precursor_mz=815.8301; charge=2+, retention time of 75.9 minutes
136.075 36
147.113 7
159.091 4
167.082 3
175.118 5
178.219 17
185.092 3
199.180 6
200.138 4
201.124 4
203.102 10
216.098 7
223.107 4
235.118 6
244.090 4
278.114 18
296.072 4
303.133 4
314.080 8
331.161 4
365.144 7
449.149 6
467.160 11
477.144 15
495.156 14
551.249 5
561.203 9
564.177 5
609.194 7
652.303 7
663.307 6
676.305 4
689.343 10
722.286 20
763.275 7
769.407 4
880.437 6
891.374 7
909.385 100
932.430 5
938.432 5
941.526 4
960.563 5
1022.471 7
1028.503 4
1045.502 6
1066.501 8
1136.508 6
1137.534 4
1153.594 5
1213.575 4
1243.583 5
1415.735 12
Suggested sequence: C(pyrocam)TSYNIPC(cam)TSDMAK (0.40)
Measured neutral mass: 1629.646 Da
Identified fragments:
y8+ 909.385
immonium Y 136.075
b6+ 722.286
int. YN 278.114
b4-H2O+ 477.144
b4+ 495.156
a4+ 467.160
int. PC(cam)TSD 561.203
b3-H2O+ 314.080
int. SYN 365.144
y6+ 652.303
b5+ 609.194
y8-H2O+ 891.374
y9+ 1022.471
y1+ 147.113
y10+ 1136.508
y5+ 551.249
y2-NH3+ 201.124
y2-H2O+ 200.138

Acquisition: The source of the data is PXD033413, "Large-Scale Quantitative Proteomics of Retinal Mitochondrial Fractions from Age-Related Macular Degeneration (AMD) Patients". The sample under study is from Homo sapiens. Recorded for this sample: material: retinal pigment epithelium, organelle-enriched fraction; clinical group: early AMD (Minnesota Grading System stage 2). Protein cleavage by trypsin. Recorded on Orbitrap Fusion Lumos.